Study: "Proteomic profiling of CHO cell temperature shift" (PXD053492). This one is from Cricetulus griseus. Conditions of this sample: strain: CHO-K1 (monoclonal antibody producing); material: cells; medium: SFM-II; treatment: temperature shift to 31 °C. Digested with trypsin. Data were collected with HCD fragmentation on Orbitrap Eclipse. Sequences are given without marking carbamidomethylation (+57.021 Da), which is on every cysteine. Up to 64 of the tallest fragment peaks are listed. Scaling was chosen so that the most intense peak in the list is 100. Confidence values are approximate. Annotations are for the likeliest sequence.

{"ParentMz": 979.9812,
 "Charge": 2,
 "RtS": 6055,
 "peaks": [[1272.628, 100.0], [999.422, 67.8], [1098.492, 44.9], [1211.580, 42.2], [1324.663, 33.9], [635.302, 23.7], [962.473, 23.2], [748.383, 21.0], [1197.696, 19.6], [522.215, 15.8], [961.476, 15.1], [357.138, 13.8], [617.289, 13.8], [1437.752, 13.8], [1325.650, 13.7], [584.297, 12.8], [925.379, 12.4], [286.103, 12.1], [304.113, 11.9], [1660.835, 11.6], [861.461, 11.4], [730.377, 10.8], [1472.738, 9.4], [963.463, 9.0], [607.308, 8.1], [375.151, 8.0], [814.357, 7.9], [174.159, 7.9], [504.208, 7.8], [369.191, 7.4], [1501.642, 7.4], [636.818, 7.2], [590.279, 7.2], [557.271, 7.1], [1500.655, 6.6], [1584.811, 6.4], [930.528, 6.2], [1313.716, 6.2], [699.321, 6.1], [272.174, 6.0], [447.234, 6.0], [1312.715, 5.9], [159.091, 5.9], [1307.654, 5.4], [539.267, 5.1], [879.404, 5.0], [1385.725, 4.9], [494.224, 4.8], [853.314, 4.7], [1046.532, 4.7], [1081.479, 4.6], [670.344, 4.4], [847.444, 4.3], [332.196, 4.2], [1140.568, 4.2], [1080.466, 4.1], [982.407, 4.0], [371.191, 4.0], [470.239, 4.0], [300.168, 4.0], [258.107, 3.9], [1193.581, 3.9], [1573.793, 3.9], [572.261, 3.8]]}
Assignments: {"159.091": "W immonium", "286.103": "b3-H2O", "304.113": "b3", "332.196": "AFL internal", "357.138": "b4-H2O", "375.151": "b4", "447.234": "y3", "494.224": "a5", "504.208": "b5-H2O", "522.215": "b5", "584.297": "y4", "607.308": "a6", "617.289": "b6-H2O", "635.302": "b6", "699.321": "y5", "730.377": "b7-H2O", "748.383": "b7", "814.357": "y6", "861.461": "b8", "925.379": "y7-NH3", "982.407": "y8-NH3", "999.422": "y8", "1081.479": "y9-NH3", "1098.492": "y9", "1193.581": "y10-H2O", "1211.580": "y10", "1307.654": "y11-NH3", "1324.663": "y11", "1437.752": "y12", "1584.811": "y13"}
Sequence: SDTAFLLLVGQDDHNWK (confident, 99%)
Mods: none; Precursor error: -2.8 ppm; Explained intensity: 57%; Backbone bonds with an ion: 11 of 16; Measured neutral mass: 1957.948 Da
Further peaks fit a co-eluting peptide: WLSTSIPEAQWQSSLAR [z=2] - b2 300.168, y7 847.444, y9 1046.532, y11 1272.628, y13 1472.738, y14 1573.793, y15 1660.835